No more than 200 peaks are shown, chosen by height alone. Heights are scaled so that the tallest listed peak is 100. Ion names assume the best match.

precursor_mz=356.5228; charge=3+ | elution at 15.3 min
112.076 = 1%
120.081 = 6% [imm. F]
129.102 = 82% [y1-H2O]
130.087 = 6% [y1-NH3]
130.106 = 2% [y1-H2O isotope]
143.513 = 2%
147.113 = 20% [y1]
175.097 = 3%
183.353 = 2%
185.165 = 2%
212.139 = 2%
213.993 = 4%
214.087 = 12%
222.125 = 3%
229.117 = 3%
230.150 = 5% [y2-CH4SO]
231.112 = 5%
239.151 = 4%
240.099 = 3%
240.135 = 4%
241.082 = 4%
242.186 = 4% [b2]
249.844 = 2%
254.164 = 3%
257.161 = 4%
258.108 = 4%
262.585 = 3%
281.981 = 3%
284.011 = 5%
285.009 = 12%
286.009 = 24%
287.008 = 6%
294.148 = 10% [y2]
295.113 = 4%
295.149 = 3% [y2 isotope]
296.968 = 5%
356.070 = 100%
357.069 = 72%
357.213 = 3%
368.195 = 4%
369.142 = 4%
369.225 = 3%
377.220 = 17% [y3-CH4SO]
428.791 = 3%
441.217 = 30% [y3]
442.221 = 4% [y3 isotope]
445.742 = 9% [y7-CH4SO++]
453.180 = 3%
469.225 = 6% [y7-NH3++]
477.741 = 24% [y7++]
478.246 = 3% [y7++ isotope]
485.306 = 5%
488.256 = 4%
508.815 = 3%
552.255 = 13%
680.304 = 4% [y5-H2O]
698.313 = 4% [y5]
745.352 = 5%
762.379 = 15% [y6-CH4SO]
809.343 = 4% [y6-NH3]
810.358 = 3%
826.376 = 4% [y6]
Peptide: IKQEQFM(+15.99)K
P(correct): 0.99
Competing matches: none found
PTMs: oxidation on M7
Precursor error: -1.4 ppm
Taxon: Homo sapiens
Precursor neutral mass: 1066.547 Da
Order not fixed by the main ion series: E4-Q5

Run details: The analysed material came from Homo sapiens. The protein sample was treated with trypsin for digestion. Fragmentation type: HCD.